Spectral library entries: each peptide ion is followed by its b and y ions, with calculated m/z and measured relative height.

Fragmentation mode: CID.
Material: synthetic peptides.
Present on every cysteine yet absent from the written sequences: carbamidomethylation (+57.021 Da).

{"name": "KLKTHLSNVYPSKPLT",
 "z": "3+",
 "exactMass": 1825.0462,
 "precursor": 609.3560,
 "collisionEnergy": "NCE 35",
 "peak_list": {"233.150": [2.0, "y2+"], "242.186": [3.0, "b2+"], "321.695": [10.0, "y6++"], "330.202": [7.0, "y3+"], "361.240": [3.0, "b6++"], "370.281": [2.0, "b3+"], "403.226": [7.0, "y7++"], "404.756": [6.0, "b7++"], "452.761": [5.0, "y8++"], "458.297": [4.0, "y4+"], "461.777": [6.0, "b8++"], "471.329": [4.0, "b4+"], "509.782": [2.0, "y9++"], "511.311": [40.0, "b9++"], "545.329": [9.0, "y5+"], "553.298": [6.0, "y10++"], "592.843": [88.0, "b10++"], "641.369": [4.0, "b11++"], "642.382": [100.0, "y6+"], "678.370": [3.0, "y12++"], "684.885": [4.0, "b12++"], "721.472": [7.0, "b6+"], "728.893": [3.0, "y13++"], "748.933": [19.0, "b13++"], "792.941": [12.0, "y14++"], "797.459": [3.0, "b14++"], "805.445": [48.0, "y7+"], "808.504": [4.0, "b7+"], "849.483": [24.0, "y15++"], "854.001": [13.0, "b15++"], "904.514": [6.0, "y8+"], "922.547": [2.0, "b8+"], "1018.557": [3.0, "y9+"], "1021.615": [5.0, "b9+"], "1105.589": [2.0, "y10+"], "1184.679": [5.0, "b10+"]}}

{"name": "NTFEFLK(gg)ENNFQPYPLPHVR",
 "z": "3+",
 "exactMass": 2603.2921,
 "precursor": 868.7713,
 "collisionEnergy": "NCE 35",
 "peak_list": {"359.722": [5.0, "y6++"], "363.166": [3.0, "b3+"], "441.253": [1.0, "y7++"], "489.780": [21.0, "y8++"], "492.209": [5.0, "b4+"], "508.299": [21.0, "y4+"], "553.809": [4.0, "y9++"], "621.383": [6.0, "y5+"], "627.343": [3.0, "y10++"], "639.277": [5.0, "b5+"], "676.318": [3.0, "b10++"], "684.365": [6.0, "y11++"], "718.436": [59.0, "y6+"], "741.386": [15.0, "y12++"], "749.852": [8.0, "b11++"], "752.361": [15.0, "b6+"], "805.907": [22.0, "y13++"], "813.881": [12.0, "b12++"], "881.499": [7.0, "y7+"], "926.976": [20.0, "y14++"], "943.939": [3.0, "b14++"], "978.552": [100.0, "y8+"], "983.518": [24.0, "y15++"], "994.499": [13.0, "b7+"], "1049.007": [5.0, "b16++"], "1057.052": [21.0, "y16++"], "1106.611": [7.0, "y9+"], "1121.574": [42.0, "y17++"], "1123.542": [5.0, "b8+"], "1195.108": [23.0, "y18++"], "1215.598": [4.0, "b19++"], "1237.585": [3.0, "b9+"], "1253.679": [2.0, "y10+"], "1351.628": [4.0, "b10+"], "1481.765": [2.0, "y12+"], "1498.696": [3.0, "b11+"], "1610.807": [1.0, "y13+"], "1626.755": [9.0, "b12+"]}}

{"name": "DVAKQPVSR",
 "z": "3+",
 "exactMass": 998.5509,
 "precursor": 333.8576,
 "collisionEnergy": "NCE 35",
 "peak_list": {"175.119": [6.0, "y1+"], "215.103": [14.0, "b2+"], "229.640": [18.0, "y4++"], "262.151": [16.0, "y2+"], "271.650": [5.0, "b5++"], "286.140": [2.0, "b3+"], "320.177": [16.0, "b6++"], "357.716": [5.0, "y6++"], "361.219": [4.0, "y3+"], "369.711": [7.0, "b7++"], "393.235": [100.0, "y7++"], "413.227": [1.0, "b8++"], "414.235": [6.0, "b4+"], "442.769": [4.0, "y8++"], "458.272": [9.0, "y4+"], "542.293": [6.0, "b5+"], "586.331": [2.0, "y5+"]}}

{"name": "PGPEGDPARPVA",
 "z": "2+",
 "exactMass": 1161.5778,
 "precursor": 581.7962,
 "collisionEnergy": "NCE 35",
 "peak_list": {"286.176": [5.0, "y3+"], "363.201": [2.0, "y7++"], "381.177": [13.0, "b4+"], "438.198": [3.0, "b5+"], "439.212": [3.0, "b9++"], "442.277": [3.0, "y4+"], "456.233": [6.0, "y9++"], "487.738": [2.0, "b10++"], "504.759": [59.0, "y10++"], "513.314": [2.0, "y5+"], "533.270": [10.0, "y11++"], "537.272": [15.0, "b11++"], "553.225": [61.0, "b6+"], "610.367": [100.0, "y6+"], "721.315": [1.0, "b8+"], "725.394": [7.0, "y7+"], "782.416": [27.0, "y8+"], "877.416": [11.0, "b9+"], "911.458": [3.0, "y9+"], "1008.511": [4.0, "y10+"], "1065.532": [5.0, "y11+"]}}

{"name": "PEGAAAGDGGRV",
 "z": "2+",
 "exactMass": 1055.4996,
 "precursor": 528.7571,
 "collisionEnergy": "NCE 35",
 "peak_list": {"227.103": [25.0, "b2+"], "284.124": [21.0, "b3+"], "331.209": [2.0, "y3+"], "351.680": [2.0, "y8++"], "355.161": [22.0, "b4+"], "388.230": [42.0, "y4+"], "426.198": [20.0, "b5+"], "470.218": [22.0, "b11++"], "480.231": [5.0, "y11++"], "497.235": [27.0, "b6+"], "503.257": [8.0, "y5+"], "554.257": [2.0, "b7+"], "560.279": [64.0, "y6+"], "631.316": [67.0, "y7+"], "669.284": [23.0, "b8+"], "702.353": [65.0, "y8+"], "773.390": [11.0, "y9+"], "830.411": [100.0, "y10+"], "959.454": [15.0, "y11+"]}}